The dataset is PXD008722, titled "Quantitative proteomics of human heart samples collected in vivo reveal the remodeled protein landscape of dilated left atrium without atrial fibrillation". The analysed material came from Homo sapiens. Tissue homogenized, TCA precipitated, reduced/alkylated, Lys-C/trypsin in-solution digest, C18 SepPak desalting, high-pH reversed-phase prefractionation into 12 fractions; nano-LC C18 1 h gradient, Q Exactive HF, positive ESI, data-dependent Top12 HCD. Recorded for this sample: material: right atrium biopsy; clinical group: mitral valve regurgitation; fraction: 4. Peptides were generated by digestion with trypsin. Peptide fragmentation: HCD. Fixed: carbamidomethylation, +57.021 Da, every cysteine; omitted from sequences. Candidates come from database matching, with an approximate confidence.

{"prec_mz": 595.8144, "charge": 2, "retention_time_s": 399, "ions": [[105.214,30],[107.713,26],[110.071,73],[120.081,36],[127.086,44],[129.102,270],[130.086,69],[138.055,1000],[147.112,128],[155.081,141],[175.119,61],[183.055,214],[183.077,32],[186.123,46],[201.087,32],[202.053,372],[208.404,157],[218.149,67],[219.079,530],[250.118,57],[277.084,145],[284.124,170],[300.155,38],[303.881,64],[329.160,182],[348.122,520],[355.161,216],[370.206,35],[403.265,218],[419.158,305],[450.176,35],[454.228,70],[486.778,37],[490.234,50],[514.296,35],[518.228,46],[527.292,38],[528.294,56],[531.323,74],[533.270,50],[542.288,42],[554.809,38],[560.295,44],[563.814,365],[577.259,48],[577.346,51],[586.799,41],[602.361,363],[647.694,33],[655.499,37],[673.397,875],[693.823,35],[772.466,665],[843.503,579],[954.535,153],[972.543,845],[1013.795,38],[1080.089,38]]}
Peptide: AM(+15.99)EAVAAQGKAK
Conf.: confident
Theoretical neutral mass: 1189.6125 Da
Mass error: +1.5 ppm
Bond coverage: 10 of 11
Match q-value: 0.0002
Order taken from the database: G9-K10
Peak identities: 673.40 y7; 972.54 y10; 772.47 y8; 843.50 y9; 219.08 b2; 348.12 b3; 563.81 precursor-CH4SO^2; 602.36 y6; 419.16 b4; 129.10 y1-H2O; 403.27 y4; 355.16 b4-CH4SO; 284.12 b3-CH4SO; 954.54 y10-H2O; 277.08 int. M(+15.99)E; 155.08 b2-CH4SO; 147.11 y1; 531.32 y5; 454.23 b5-CH4SO; 130.09 y1-NH3; 218.15 y2; 528.29 y11-CH4SO^2; 490.23 a5; 518.23 b5; 186.12 int. GK; 560.30 y11^2; 300.16 int. EAV; 486.78 y10^2; 514.30 y5-NH3; 370.21 int. VAAQ; 201.09 int. EA; 183.08 int. EA-H2O